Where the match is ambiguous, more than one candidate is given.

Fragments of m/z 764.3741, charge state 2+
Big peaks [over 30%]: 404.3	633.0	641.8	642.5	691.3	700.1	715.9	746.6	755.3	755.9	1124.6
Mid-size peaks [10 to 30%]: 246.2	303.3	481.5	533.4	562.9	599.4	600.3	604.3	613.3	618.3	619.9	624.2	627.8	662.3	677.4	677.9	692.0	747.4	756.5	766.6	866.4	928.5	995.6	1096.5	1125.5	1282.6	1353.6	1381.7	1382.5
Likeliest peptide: ENSLRHEEETGVK
Confidence in the match: almost certain
Other possibilities: none
PTMs: none; Calculated mass: 1526.7325 Da; Matched intensity: 52%; Stretches of unproven order: N2-S3, L4-R5, H6-E7
Ions assigned:
246.2 y2
303.3 y3
404.3 y4
533.4 y5
662.3 y6
928.5 y8
599.4 y10 2+
700.1 y12 2+
600.3 b5
866.4 b7
995.6 b8
1124.6 b9
562.9 b9 2+
1282.6 b11
641.8 b11 2+
1381.7 b12
691.3 b12 2+
1096.5 a9
755.3 prec-H2O 2+
1125.5 b9 iso1
1382.5 b12 iso1

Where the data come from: Sample species: Arabidopsis thaliana. Sample details: genotype: DCS6 overexpression (YFP tag); treatment: immunoprecipitation bait DCS6 (YFP tag). The proteins were cleaved with trypsin. These are HCD spectra acquired on Orbitrap Fusion. Fragment tolerance: 0.5 m/z.